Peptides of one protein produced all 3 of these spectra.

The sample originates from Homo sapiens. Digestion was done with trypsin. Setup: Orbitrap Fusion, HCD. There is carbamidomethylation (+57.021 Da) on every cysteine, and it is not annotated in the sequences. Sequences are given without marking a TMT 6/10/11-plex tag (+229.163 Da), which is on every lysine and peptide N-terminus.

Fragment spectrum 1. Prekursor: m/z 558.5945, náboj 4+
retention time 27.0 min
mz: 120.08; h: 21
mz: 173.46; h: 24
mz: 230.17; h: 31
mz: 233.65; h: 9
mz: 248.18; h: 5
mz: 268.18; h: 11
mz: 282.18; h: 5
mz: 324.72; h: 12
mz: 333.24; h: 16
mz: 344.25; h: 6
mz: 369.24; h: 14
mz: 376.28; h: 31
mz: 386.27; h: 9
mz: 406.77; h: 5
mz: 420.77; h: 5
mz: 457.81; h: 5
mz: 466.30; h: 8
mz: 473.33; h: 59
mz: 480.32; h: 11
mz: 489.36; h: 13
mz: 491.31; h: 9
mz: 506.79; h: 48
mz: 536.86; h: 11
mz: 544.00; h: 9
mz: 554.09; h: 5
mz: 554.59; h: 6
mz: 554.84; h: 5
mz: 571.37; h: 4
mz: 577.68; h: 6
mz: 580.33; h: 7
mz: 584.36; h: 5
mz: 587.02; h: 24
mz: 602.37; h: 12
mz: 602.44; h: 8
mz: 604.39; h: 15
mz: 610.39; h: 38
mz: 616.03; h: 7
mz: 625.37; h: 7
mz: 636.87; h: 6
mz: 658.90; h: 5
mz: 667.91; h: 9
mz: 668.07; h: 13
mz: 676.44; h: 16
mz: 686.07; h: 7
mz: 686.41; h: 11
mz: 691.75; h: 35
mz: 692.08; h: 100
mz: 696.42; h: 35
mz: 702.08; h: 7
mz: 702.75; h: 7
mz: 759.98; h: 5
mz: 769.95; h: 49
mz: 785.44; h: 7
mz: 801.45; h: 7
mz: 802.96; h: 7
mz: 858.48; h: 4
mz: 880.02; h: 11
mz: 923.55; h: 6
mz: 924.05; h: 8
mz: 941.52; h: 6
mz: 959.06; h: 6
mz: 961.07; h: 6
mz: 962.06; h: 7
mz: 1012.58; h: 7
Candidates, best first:
1. RPPIFGDFLKEPK [99%]
Peaks accounted for: 120.08 (immonium F); 230.17 (cleaved tag); 233.65 (b2-NH3 2+); 282.18 (b3-NH3 2+); 376.28 (y1); 386.27 (b1); 420.77 (b5 2+); 466.30 (b2-NH3); 473.33 (y2); 480.32 (y4 2+); 506.79 (b7 2+); 536.86 (y5 2+); 544.00 (b10 3+); 554.09 (parent-H2O 4+); 580.33 (b8 2+); 584.36 (y3-H2O); 587.02 (b11 3+); 602.37 (y3); 610.39 (y6 2+); 616.03 (y12 3+); 636.87 (b9 2+); 658.90 (y7-H2O 2+); 667.91 (y7 2+); 676.44 (b4-NH3); 696.42 (y8 2+); 769.95 (y9 2+); 880.02 (b11 2+); 923.55 (y12 2+); 924.05 (y12 2+ M+1); 1012.58 (b7)

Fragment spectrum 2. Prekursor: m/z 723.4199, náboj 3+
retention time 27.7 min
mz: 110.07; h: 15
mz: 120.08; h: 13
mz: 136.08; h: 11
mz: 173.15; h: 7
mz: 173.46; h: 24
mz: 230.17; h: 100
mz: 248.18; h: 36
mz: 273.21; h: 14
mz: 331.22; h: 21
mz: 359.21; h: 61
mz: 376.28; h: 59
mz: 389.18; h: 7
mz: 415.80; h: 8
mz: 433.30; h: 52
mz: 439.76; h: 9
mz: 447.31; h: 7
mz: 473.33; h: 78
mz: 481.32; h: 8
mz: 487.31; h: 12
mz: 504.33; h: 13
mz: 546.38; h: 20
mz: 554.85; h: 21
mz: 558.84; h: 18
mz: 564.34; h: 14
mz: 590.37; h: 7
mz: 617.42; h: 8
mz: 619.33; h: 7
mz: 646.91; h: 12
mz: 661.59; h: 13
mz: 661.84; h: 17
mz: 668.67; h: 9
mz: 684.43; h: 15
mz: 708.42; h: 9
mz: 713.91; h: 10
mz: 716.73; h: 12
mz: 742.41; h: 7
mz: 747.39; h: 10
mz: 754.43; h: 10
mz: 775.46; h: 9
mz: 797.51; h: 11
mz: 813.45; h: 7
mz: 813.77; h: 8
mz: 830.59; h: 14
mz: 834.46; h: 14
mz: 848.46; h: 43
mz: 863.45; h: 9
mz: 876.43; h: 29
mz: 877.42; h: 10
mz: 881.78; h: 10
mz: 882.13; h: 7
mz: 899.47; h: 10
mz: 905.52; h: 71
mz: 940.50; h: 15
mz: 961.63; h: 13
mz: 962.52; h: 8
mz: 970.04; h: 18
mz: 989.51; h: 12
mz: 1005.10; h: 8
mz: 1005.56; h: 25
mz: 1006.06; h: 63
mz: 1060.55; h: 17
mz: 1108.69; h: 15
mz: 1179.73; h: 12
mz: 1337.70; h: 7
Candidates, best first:
1. EPYQELAFMKPK [99%]
Peaks accounted for: 120.08 (immonium F); 136.08 (immonium Y); 230.17 (cleaved tag); 331.22 (a1); 359.21 (b1); 376.28 (y1); 389.18 (internal-PYQ); 415.80 (y3 2+); 473.33 (y2); 481.32 (y4 2+); 554.85 (y5 2+); 590.37 (y6 2+); 619.33 (b3); 646.91 (y7 2+); 747.39 (b4); 775.46 (y9 2+); 830.59 (y3); 848.46 (b10 2+); 876.43 (b5); 905.52 (y11 2+); 961.63 (y4); 989.51 (b6); 1060.55 (b7); 1108.69 (y5); 1179.73 (y6)

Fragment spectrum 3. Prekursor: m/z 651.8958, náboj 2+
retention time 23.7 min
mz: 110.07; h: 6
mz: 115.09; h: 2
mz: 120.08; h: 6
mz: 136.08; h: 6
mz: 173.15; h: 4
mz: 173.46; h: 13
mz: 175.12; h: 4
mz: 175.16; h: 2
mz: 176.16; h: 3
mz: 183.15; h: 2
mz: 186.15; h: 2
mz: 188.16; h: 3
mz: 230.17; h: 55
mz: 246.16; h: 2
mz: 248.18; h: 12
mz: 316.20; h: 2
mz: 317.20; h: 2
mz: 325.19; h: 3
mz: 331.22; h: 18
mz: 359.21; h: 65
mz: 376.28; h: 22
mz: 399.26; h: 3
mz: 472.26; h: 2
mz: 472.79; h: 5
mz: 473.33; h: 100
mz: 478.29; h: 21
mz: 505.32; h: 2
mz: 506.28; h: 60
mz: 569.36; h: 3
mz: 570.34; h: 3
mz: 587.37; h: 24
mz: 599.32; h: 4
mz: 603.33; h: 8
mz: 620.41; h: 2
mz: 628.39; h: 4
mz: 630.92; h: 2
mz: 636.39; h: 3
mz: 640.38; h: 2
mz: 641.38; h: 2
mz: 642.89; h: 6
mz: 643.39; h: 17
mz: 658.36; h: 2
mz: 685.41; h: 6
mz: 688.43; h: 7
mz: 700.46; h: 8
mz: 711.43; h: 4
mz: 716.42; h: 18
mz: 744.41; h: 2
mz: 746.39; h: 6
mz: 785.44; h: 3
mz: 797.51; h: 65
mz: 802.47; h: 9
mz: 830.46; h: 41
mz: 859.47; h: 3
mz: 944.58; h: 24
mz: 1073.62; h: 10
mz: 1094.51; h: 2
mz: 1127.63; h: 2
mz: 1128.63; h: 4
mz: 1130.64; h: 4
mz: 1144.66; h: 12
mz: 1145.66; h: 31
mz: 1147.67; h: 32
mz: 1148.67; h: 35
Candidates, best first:
1. EFPLNPK [99%]
Peaks accounted for: 120.08 (immonium F); 230.17 (cleaved tag); 325.19 (internal-PLN); 331.22 (a1); 359.21 (b1); 376.28 (y1); 399.26 (y5 2+); 472.26 (internal-FPLN); 472.79 (y6 2+); 473.33 (y2); 478.29 (a2); 506.28 (b2); 569.36 (y3-H2O); 570.34 (y3-NH3); 587.37 (y3); 603.33 (b3); 642.89 (parent-H2O 2+); 643.39 (parent-NH3 2+); 688.43 (a4); 700.46 (y4); 716.42 (b4); 797.51 (y5); 802.47 (a5); 830.46 (b5); 944.58 (y6)

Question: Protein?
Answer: Dynein axonemal heavy chain 2 (DNAH2, Q9P225).